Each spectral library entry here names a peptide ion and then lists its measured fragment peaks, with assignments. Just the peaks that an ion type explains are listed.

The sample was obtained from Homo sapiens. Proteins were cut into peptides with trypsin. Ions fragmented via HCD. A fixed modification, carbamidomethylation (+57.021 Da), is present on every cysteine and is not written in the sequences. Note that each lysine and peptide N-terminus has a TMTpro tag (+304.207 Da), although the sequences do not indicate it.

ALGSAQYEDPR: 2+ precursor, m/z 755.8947
112.087(1) <immonium R-NH3>; 136.076(1) <immonium Y>; 158.092(2) <y1-NH3>; 175.119(16) <y1>; 254.161(3) <y2-H2O>; 255.145(7) <y2-NH3>
272.171(100) <y2>; 305.216(2) <intact tag>; 348.258(2) <a1>; 376.253(7) <b1>; 489.337(4) <b2>; 546.358(2) <b3>
633.390(3) <b4>; 704.427(3) <b5>; 832.485(4) <b6>; 995.548(1) <b7>; 1124.593(1) <b8>; 1239.616(9) <b9>
Assignment confidence: 0.99

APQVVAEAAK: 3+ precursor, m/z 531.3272
143.118(4) <internal VA-CO>; 171.112(6) <internal VA>; 171.149(2) <internal VV-CO>; 173.092(6) <internal AE-CO>; 183.076(1) <internal AE-H2O>; 199.144(2) <internal VV>
201.087(15) <internal AE>; 226.118(8) <internal PQ>; 261.683(2) <y2 2+>; 272.123(3) <internal AEA>; 300.155(3) <internal VAE>; 305.215(10) <intact tag>
325.186(1) <internal PQV>; 348.257(3) <a1>; 376.252(42) <b1>; 451.320(40) <y1>; 473.303(3) <b2>; 522.357(45) <y2>
573.368(6) <a3>; 593.394(29) <y3>; 601.362(100) <b3>; 672.436(9) <a4>; 683.405(2) <b4-NH3>; 700.430(70) <b4>
704.427(4) <y4-H2O>; 722.436(13) <y4>; 775.461(1) <y5-H2O>; 793.473(16) <y5>; 799.498(9) <b5>; 870.533(2) <b6>
892.539(2) <y6>
Assignment confidence: 0.99

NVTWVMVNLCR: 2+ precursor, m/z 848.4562
112.087(19) <immonium R-NH3>; 158.092(17) <y1-NH3>; 159.092(29) <immonium W>; 175.119(100) <y1>; 305.215(54) <intact tag>; 318.123(39) <y2-NH3>
335.150(16) <y2>; 345.159(21) <internal MVN>; 391.265(19) <a1>; 419.260(85) <b1>; 448.234(15) <y3>; 490.332(31) <a2>
518.326(43) <b2>; 545.249(31) <y4-NH3>; 562.274(24) <y4>; 601.365(19) <b3-H2O>; 619.374(59) <b3>; 661.345(19) <y5>
777.460(17) <a4>; 792.383(44) <y6>; 805.454(63) <b4>; 891.453(44) <y7>; 904.524(63) <b5>; 1035.565(22) <b6>
1077.529(37) <y8>; 1178.580(62) <y9>; 1277.641(29) <y10>
Assignment confidence: 0.99

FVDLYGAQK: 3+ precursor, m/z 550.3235
120.081(4) <immonium F>; 136.075(95) <immonium Y>; 193.097(2) <internal YG-CO>; 200.103(3) <internal AQ>; 215.102(2) <internal VD>; 221.092(6) <internal YG>
226.164(3) <y1 2+>; 281.679(9) <y2-NH3 2+>; 290.194(2) <y2 2+>; 292.128(1) <internal YGA>; 305.216(10) <intact tag>; 424.289(4) <a1>
451.321(53) <y1>; 452.284(16) <b1>; 523.358(2) <a2>; 561.368(3) <y2-H2O>; 562.353(16) <y2-NH3>; 579.379(17) <y2>
633.387(1) <y3-NH3>; 650.415(5) <y3>; 666.378(100) <b3>; 690.411(4) <y4-NH3>; 707.438(15) <y4>; 751.468(7) <a4>
779.462(48) <b4>; 870.497(2) <y5>; 999.546(4) <b6>; 1070.587(1) <b7>
Assignment confidence: 0.99

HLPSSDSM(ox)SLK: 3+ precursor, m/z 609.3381
110.071(4) <immonium H>; 157.097(8) <internal PS-CO>; 167.081(4) <internal PS-H2O>; 185.092(10) <internal PS>; 203.066(3) <internal SD>; 221.641(8) <b1 2+>
235.075(8) <internal SM(ox)>; 254.113(7) <internal PSS-H2O>; 272.088(3) <internal SSD-H2O>; 272.124(3) <internal PSS>; 278.183(8) <b2 2+>; 290.098(3) <internal SSD>
305.215(12) <intact tag>; 326.710(4) <b3 2+>; 361.221(4) <b4-H2O 2+>; 370.226(8) <b4 2+>; 387.151(19) <internal PSSD>; 404.737(3) <b5-H2O 2+>
414.280(22) <a1>; 442.275(100) <b1>; 451.321(78) <y1>; 462.249(4) <b6-H2O 2+>; 471.255(22) <b6 2+>; 474.183(5) <internal PSSDS>
500.773(4) <y6 2+>; 505.766(25) <b7-H2O 2+>; 514.771(14) <b7 2+>; 527.364(17) <a2>; 555.358(96) <b2>; 564.405(34) <y2>
579.283(6) <b8-H2O 2+>; 588.288(3) <b8 2+>; 622.799(4) <b9-H2O 2+>; 633.426(8) <y3-H2O>; 651.437(47) <y3>; 734.474(9) <y4-CH4SO>
739.445(4) <b4>; 798.474(5) <y4>; 821.506(8) <y5-CH4SO>; 885.504(4) <y5>; 936.531(3) <y6-CH4SO>; 941.503(9) <b6>
1010.523(3) <b7-H2O>; 1023.568(3) <y7-CH4SO>; 1110.597(3) <y8-CH4SO>; 1207.647(3) <y9-CH4SO>
Assignment confidence: 0.99

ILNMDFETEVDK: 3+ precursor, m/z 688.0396
120.081(100) <immonium F>; 203.102(10) <internal ET-CO>; 213.087(14) <internal ET-H2O>; 228.134(2) <internal LN>; 231.097(14) <internal ET>; 235.107(9) <internal DF-CO>
246.091(3) <internal NM>; 247.075(7) <internal MD>; 249.123(3) <internal FE-CO>; 263.102(4) <internal DF>; 277.118(7) <internal FE>; 305.215(9) <intact tag>
361.117(4) <internal NMD>; 390.305(7) <a1>; 418.300(35) <b1>; 451.321(35) <y1>; 474.202(2) <internal LNMD>; 531.383(23) <b2>
566.348(65) <y2>; 617.432(3) <a3>; 645.426(51) <b3>; 665.416(32) <y3>; 748.472(3) <a4>; 776.464(14) <b4>
794.457(8) <y4>; 874.469(4) <b5-NH3>; 891.493(69) <b5>; 895.505(8) <y5>; 1038.561(8) <b6>; 1167.604(4) <b7>
Assignment confidence: 0.99